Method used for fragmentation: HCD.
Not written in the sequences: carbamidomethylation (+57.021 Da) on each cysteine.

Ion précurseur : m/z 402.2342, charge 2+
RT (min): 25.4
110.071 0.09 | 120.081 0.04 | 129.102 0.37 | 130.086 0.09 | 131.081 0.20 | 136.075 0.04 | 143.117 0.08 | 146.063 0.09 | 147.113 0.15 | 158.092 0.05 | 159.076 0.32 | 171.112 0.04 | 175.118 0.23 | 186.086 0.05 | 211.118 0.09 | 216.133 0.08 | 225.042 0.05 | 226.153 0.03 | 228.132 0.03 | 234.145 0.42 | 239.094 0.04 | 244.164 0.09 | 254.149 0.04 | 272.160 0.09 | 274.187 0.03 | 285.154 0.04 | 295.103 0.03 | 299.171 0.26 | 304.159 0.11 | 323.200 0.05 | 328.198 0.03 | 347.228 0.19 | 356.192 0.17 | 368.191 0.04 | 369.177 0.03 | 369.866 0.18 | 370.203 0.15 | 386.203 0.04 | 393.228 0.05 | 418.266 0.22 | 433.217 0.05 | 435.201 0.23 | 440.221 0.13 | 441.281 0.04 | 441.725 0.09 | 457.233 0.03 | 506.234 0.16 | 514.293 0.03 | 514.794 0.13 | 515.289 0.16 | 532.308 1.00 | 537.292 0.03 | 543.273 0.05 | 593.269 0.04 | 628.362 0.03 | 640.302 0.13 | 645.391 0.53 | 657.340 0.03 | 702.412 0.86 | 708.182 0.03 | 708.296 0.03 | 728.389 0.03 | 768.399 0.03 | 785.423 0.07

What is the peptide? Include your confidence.
  TGINAISK: 0.99

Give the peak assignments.
129.102 (y1-H2O) | 130.086 (y1-NH3) | 131.081 (a2) | 143.117 (int GI-CO) | 147.113 (y1) | 158.092 (int NA-CO) | 159.076 (b2) | 171.112 (int GI) | 186.086 (int NA) | 216.133 (y2-H2O) | 228.132 (int IN) | 234.145 (y2) | 244.164 (a3) | 254.149 (b3-H2O) | 272.160 (b3) | 285.154 (int GIN) | 299.171 (int INA) | 323.200 (y6++) | 347.228 (y3) | 356.192 (int GINA) | 368.191 (b4-H2O) | 369.177 (b4-NH3) | 386.203 (b4) | 393.228 (precursor-H2O++) | 418.266 (y4) | 514.293 (y5-H2O) | 532.308 (y5) | 628.362 (y6-NH3) | 645.391 (y6) | 702.412 (y7)

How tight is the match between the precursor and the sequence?
Using the theoretical m/z of 402.2347, one obtains an error of -1.3 ppm.

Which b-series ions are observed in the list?
b2, b3 and b4.

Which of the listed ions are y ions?
y1, y2, y3, y4, y5, y6 and y7.